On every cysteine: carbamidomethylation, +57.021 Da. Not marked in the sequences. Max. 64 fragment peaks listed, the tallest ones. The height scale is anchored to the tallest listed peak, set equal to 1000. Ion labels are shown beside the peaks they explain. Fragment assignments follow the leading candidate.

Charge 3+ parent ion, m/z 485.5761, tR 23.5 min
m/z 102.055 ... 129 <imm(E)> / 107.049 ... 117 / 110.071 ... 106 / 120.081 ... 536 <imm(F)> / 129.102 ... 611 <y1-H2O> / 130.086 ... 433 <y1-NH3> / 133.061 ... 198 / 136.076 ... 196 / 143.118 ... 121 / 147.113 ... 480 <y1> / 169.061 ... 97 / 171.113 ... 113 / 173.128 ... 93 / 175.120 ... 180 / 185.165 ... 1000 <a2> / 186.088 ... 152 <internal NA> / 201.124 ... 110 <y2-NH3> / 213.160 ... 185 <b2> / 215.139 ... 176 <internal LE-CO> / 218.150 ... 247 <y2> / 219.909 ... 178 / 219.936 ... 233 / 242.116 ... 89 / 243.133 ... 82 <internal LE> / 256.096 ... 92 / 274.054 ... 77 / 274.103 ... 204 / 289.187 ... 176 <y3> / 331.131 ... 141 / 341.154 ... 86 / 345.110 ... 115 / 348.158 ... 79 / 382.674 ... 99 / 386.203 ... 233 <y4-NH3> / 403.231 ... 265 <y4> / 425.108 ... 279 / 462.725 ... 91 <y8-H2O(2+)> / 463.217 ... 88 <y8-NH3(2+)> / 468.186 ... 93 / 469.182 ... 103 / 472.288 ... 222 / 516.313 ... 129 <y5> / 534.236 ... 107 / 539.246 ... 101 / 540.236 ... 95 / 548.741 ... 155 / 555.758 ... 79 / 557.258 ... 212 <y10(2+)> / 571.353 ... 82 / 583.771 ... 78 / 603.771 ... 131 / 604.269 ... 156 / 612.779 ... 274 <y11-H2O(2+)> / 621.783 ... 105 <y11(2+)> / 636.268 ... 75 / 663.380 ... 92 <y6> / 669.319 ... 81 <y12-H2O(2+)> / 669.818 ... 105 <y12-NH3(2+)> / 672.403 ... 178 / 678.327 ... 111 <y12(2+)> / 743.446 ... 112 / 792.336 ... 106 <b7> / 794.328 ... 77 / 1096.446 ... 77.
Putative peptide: VLEGNEQFINAAK and a sodium ion in place of a proton (+21.982 Da), position not fixed by the fragments (90%)
Protein match: Trypsin (P00761) | Position in protein: 65-77 | Taxon: Sus scrofa

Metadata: Digestion enzyme: trypsin. Instrument: Q Exactive HF, HCD.